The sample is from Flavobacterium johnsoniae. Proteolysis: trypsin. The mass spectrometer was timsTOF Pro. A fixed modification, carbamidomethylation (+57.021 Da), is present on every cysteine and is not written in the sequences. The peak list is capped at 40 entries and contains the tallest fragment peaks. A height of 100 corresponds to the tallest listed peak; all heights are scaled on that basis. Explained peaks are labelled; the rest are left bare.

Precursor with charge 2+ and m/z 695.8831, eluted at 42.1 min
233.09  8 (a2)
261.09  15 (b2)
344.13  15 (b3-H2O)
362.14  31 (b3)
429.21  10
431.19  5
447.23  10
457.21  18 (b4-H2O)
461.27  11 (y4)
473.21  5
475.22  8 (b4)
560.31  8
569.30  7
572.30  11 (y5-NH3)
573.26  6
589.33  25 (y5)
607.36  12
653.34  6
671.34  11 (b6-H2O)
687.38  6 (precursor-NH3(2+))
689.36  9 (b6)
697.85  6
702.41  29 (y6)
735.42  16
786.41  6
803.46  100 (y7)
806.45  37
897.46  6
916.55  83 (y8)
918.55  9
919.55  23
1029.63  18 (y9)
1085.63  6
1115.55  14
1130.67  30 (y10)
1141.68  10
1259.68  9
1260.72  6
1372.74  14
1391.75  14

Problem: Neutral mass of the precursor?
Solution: First m/z − 1.00728, then × 2: 1389.752 Da.

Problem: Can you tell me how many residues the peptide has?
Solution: The peptide is 12 residues long.

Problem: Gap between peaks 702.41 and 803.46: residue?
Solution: Measured gap 101.05 versus residue mass 101.05: a match to threonine (T).

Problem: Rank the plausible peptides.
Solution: METILTIQNLSK
Confidence: high, 99%
Also possible: none in contention

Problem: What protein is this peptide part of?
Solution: ABC transporter ATP-binding protein (BKM63_00695, A0A1J7CQA3), residues 1 to 12; the same sequence is also encoded elsewhere (other genes: 1).

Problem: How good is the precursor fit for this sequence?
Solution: A theoretical m/z of 695.8842 puts the error at -1.5 ppm.

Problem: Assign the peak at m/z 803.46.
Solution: Peak m/z 803.46 -> y7: the last 7 residues (TIQNLSK), charge 1+.